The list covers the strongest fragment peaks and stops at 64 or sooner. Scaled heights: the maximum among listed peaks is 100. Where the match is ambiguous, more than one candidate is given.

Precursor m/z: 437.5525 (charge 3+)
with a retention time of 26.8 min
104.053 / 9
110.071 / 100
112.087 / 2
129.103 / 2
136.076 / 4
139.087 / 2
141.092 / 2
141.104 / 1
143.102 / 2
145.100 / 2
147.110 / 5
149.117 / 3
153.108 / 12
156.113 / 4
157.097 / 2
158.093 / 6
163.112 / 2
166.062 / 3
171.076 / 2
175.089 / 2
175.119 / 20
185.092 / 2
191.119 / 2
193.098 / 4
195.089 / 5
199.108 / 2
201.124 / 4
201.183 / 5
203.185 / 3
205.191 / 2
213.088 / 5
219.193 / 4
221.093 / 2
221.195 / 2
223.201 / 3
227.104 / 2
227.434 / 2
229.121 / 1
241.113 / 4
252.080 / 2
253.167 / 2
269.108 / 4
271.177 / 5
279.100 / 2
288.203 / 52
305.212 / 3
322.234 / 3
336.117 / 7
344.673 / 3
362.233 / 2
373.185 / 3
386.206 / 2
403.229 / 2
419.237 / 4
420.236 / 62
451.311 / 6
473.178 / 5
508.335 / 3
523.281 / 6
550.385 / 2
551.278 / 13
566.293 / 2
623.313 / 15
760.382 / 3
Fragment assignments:
175.119  y1
288.203  y2
403.229  y3
566.293  y4
623.313  y5
760.382  y6
420.236  b1
551.278  b2
344.673  b3^2
373.185  b4^2
158.093  y1-NH3
271.177  y2-NH3
386.206  y3-NH3
523.281  a2
193.098  int. GY-CO
195.089  int. HG
221.093  int. GY
241.113  int. MH-CO
269.108  int. MH
336.117  int. GYD
473.178  int. HGYD
104.053  imm M
110.071  imm H
112.087  imm R-NH3
136.076  imm Y
305.212  intact tag
Ranking:
1) [iTRAQ8plex]-DMHGYDIR (prob. 99%)
Modifications: an iTRAQ 8-plex tag on the N-terminus; Molecular formula: C49[13C]7H87N16[15N]O17S; Matched intensity: 76%; Cleavages seen: 7 of 7; Measured neutral mass: 1309.636 Da

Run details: The sample under study is from Capra hircus. The sample: strain: Anhui white goat; material: ovary; itraq mix: prepubertal and pubertal ovaries. Proteins were proteolysed with trypsin. Mass spectrometer used: Q Exactive HF.